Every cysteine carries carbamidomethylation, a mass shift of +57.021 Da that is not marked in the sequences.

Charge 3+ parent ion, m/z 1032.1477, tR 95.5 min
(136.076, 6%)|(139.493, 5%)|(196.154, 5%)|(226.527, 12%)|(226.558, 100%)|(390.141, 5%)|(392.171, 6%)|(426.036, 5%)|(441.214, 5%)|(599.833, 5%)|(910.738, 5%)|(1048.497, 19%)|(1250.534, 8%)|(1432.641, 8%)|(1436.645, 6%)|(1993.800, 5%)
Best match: FREPPTQGLMCDILWSDPVEDFGQEK, probability 0.60
Measured neutral mass: 3093.421 Da
Annotated peaks: 1048.50 (y9) | 1250.53 (y11) | 1432.64 (b12) | 1436.65 (y12)

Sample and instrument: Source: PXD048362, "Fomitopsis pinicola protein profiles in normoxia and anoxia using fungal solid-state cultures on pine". organism=Fomitopsis pinicola. The peptides result from digestion with trypsin. Instrument of acquisition: Orbitrap Exploris 480.